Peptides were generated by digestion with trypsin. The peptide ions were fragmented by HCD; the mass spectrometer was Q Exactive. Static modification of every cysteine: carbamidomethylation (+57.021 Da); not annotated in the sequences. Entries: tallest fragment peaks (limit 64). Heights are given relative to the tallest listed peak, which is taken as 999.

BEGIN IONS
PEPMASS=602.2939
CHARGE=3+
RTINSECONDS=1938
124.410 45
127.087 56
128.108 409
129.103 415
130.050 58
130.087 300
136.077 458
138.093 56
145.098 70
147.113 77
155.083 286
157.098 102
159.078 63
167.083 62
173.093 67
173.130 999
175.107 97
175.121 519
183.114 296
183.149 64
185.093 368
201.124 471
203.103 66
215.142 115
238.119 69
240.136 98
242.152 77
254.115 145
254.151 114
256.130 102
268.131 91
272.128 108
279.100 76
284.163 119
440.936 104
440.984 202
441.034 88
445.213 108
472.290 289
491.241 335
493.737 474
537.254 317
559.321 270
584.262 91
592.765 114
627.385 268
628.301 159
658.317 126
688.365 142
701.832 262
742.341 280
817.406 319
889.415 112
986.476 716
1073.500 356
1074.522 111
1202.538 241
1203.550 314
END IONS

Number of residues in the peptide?
Its length is 16 residues.

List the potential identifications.
* VTTTSIESPFNHGCVR - 0.99

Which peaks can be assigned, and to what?
175.121 y(1) | 491.241 y(4) | 628.301 y(5) | 742.341 y(6) | 889.415 y(7) | 445.213 y(7)++ | 986.476 y(8) | 493.737 y(8)++ | 1073.500 y(9) | 537.254 y(9)++ | 1202.538 y(10) | 658.317 y(11)++ | 701.832 y(12)++ | 201.124 b(2) | 592.765 y(10)-H2O++ | 183.114 b(2)-H2O | 284.163 b(3)-H2O | 173.130 a(2) | 157.098 internal SP-CO | 167.083 internal SP-H2O | 175.107 internal TT-CO | 185.093 internal SP | 203.103 internal TT | 1203.550 y(10) isotope

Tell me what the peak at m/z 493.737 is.
m/z 493.737 represents y(8)++, namely the last 8 residues (PFNHGCVR), charge 2+.